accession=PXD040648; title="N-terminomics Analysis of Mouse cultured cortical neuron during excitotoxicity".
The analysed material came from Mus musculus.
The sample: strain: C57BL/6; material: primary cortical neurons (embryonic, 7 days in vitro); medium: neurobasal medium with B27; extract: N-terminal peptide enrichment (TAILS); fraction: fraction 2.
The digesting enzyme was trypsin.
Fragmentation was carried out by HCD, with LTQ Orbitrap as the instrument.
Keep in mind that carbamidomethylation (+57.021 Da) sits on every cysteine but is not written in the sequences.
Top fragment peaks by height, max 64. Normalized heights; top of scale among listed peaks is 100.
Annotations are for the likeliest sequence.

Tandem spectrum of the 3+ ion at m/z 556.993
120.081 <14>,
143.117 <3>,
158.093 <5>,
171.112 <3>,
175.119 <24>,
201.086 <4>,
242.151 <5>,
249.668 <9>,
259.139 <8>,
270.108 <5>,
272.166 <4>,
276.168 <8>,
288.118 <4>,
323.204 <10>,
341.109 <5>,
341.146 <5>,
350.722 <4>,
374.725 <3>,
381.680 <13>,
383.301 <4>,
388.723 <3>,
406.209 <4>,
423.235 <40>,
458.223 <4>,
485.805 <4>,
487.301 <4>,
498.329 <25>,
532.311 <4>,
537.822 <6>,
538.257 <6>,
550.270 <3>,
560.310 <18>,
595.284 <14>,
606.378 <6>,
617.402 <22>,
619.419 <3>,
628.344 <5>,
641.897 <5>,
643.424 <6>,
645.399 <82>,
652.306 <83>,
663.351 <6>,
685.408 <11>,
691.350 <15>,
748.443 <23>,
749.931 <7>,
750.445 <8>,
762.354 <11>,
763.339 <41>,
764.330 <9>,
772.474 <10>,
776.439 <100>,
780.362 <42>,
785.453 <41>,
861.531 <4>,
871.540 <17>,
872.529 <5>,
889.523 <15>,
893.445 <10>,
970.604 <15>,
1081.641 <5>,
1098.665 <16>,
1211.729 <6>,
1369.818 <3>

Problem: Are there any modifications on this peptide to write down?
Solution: Yes, this peptide has dimethylation on the N-terminus and dimethylation on K11.

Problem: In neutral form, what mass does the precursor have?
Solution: 1667.957 Da. Working: subtract the proton mass 1.00728 from the m/z, then multiply by 3.

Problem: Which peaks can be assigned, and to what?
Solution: 175.119: y1, 487.301: y4, 643.424: y5, 772.474: y6, 871.540: y7, 970.604: y8, 485.805: y8²⁺, 1098.665: y9, 606.378: y10²⁺, 641.897: y11²⁺, 1369.818: y12, 685.408: y12²⁺, 749.931: y13²⁺, 785.453: y14²⁺, 171.112: b2, 458.223: b5, 158.093: y1-NH3, 1081.641: y9-NH3, 776.439: y14-H2O²⁺, 143.117: a2, 270.108: internal AES-H2O, 288.118: internal AES, 498.329: internal VEK(+28.03)L

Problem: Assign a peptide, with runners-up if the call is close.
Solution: (+28.03)-AAESALQVVEK(+28.03)LQAR
Certainty: probable

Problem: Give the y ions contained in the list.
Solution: y1, y4, y5, y6, y7, y8, y9, y10, y11, y12, y13 and y14.